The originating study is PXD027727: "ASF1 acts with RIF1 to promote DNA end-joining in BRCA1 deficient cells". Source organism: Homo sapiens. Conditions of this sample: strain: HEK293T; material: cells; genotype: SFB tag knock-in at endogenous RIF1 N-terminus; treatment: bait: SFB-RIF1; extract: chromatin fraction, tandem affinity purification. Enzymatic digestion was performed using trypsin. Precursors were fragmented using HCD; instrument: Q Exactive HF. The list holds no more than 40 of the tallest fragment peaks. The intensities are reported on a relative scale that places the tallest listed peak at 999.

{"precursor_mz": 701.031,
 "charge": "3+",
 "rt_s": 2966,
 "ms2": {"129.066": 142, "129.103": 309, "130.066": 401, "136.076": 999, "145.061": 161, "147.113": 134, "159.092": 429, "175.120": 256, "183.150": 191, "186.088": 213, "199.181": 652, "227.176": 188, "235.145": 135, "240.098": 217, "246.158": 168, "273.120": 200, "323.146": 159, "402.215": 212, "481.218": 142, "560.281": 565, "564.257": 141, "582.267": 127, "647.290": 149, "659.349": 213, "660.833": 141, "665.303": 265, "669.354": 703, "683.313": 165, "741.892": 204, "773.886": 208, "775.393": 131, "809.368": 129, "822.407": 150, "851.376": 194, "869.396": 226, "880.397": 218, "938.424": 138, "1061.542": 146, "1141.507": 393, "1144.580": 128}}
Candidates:
1) LIEQAPIQM[+15.9949]GEEAVRW[+15.9949]AK, 30%
Measured neutral mass: 2100.071 Da
Fragment annotation: 147.113 is y1 | 1061.542 is y9 | 773.886 is y13(2+) | 227.176 is b2 | 129.103 is y1-H2O | 402.215 is y3-H2O | 1144.580 is y10-CH4SO | 741.892 is y13-CH4SO(2+) | 199.181 is a2 | 159.092 is immonium W